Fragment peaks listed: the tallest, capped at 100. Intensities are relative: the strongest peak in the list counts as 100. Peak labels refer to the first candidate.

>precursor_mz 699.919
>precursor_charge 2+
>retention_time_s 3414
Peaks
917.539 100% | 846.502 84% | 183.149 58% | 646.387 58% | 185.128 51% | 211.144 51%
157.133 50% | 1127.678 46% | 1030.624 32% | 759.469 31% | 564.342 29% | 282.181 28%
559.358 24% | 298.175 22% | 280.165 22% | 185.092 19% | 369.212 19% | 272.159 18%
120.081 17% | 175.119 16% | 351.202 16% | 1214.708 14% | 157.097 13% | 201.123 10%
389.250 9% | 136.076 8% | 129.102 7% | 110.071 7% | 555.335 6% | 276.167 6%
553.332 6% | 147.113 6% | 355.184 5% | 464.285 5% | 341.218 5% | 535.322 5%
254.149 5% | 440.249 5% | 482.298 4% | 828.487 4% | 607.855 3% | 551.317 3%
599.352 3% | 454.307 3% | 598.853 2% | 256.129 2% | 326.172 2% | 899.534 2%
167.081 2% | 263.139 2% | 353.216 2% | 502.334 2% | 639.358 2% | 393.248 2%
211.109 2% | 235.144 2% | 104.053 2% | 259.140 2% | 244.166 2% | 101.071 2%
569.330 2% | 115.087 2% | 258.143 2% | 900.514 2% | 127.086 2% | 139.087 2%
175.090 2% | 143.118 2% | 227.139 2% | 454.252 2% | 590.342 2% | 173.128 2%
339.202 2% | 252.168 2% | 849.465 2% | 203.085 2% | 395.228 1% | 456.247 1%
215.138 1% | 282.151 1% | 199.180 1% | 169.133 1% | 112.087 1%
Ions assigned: 175.119 (y1), 276.167 (y2), 389.250 (y3), 502.334 (y4), 559.358 (y5), 646.387 (y6), 759.469 (y7), 846.502 (y8), 917.539 (y9), 1030.624 (y10), 1127.678 (y11), 564.342 (y11²⁺), 1214.708 (y12), 607.855 (y12²⁺), 185.128 (b2), 272.159 (b3), 369.212 (b4), 482.298 (b5), 553.332 (b6), 259.140 (y2-NH3), 828.487 (y8-H2O), 899.534 (y9-H2O), 900.514 (y9-NH3), 555.335 (y11-H2O²⁺), 598.853 (y12-H2O²⁺), 254.149 (b3-H2O), 351.202 (b4-H2O), 464.285 (b5-H2O), 535.322 (b6-H2O), 157.133 (a2), 244.166 (a3), 341.218 (a4), 157.097 (internal-SP-CO), 167.081 (internal-SP-H2O), 173.128 (internal-LS-CO), 183.149 (internal-PL-CO), 185.092 (internal-SP), 201.123 (internal-LS), 211.144 (internal-PL), 215.138 (internal-LT), 258.143 (internal-LSG), 280.165 (internal-LSP-H2O), 282.181 (internal-PLA), 298.175 (internal-LSP), 569.330 (internal-PLASLS), 112.087 (immonium R-NH3), 599.352 (y12-H2O²⁺ iso1)
Likeliest peptide: ALSPLASLSGLLTR, confident
Formula: C62H111N17O19
Bonds covered: 12 of 13
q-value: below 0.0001
Neutral mass: 1397.823 Da
Order taken from the database: A1-L2

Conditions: Peptides were produced with trypsin as the protease. Which instrument? Q Exactive.